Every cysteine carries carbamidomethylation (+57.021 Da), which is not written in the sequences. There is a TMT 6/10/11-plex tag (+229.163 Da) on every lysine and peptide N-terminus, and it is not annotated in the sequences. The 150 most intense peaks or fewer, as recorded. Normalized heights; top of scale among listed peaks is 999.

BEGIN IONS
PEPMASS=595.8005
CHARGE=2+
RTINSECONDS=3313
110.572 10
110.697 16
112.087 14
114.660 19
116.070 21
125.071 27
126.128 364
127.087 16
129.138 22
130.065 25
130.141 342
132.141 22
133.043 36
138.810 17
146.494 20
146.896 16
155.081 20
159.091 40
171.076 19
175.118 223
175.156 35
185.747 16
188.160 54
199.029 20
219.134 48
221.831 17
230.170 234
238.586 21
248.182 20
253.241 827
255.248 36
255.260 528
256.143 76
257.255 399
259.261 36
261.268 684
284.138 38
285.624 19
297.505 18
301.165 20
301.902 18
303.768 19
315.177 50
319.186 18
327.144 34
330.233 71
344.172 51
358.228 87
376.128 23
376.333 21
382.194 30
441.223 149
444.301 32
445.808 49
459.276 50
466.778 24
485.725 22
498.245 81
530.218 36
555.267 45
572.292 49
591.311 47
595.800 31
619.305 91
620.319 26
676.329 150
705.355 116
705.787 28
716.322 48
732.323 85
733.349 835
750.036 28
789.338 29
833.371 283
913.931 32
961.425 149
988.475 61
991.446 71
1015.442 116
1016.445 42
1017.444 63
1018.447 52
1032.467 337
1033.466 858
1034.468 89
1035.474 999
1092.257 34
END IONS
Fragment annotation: 112.087 = imm R-17, 126.128 = reporter ion, 129.138 = reporter ion, 130.141 = reporter ion, 133.043 = imm C(cam), 159.091 = imm W, 175.118 = y1, 230.170 = whole tag, 330.233 = a1, 344.172 = y2-17, 358.228 = b1, 376.128 = int(TCGG), 441.223 = y3-17, 459.276 = b2, 498.245 = y4-17, 555.267 = y5-17, 572.292 = y5, 591.311 = a3, 595.800 = precursor^2, 619.305 = b3, 676.329 = b4, 705.355 = a5, 716.322 = b5-17, 732.323 = y6, 733.349 = b5, 833.371 = y7
Candidates, best first:
1. QTCGGPWR [99%]
Formula: C48[13C]4H80N15[15N]O14S | Explained intensity: 35% | Backbone bonds with an ion: 6 of 7 | Neutral mass: 1189.586 Da | Residues the ladder does not order: P6-W7

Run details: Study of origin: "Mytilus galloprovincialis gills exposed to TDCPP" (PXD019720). Material from Mytilus galloprovincialis was analysed. Enzymatic digestion was performed using trypsin. MS instrument: LTQ Orbitrap Elite.